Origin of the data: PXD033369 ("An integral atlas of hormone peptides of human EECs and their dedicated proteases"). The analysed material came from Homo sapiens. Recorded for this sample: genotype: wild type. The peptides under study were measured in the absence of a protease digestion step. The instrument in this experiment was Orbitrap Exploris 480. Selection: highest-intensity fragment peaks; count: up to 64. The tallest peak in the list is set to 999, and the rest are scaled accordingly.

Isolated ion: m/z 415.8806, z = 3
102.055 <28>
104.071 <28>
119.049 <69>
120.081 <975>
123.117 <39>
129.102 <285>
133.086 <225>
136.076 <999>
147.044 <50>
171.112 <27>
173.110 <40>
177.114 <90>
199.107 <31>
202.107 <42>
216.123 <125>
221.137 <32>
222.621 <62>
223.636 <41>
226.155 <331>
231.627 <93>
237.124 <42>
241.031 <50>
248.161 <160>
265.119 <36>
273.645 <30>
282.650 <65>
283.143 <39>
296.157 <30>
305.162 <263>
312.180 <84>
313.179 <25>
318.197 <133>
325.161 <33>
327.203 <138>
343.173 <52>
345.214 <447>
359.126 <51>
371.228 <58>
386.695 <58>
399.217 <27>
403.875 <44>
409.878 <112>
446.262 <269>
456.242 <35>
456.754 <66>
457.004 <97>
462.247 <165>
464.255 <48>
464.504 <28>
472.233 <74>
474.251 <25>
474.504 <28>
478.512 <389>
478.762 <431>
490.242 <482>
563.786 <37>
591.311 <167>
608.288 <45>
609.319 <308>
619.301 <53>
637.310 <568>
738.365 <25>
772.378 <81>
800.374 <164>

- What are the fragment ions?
  248.16  y2
345.21  y3
173.11  y3²⁺
446.26  y4
223.64  y4²⁺
609.32  y5
343.17  b3
490.24  b4
637.31  b5
800.37  b6
563.79  b9²⁺
327.20  y3-H2O
591.31  y5-H2O
296.16  y5-H2O²⁺
325.16  b3-H2O
472.23  b4-H2O
619.30  b5-H2O
102.06  a1
462.25  a4
772.38  a6
409.88  parent-H2O³⁺
171.11  internal-TP-CO
199.11  internal-TP
226.16  internal-PK
237.12  internal-YT-CO
265.12  internal-YT
120.08  imm(F)
136.08  imm(Y)

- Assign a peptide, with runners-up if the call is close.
  #1 ERGFFYTPKT (almost certain, 99%)

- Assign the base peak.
  m/z 136.076 represents imm(Y), namely the immonium ion of tyrosine.

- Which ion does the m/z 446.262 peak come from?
  That peak, m/z 446.262, is y4: the last 4 residues (TPKT), charge 1+.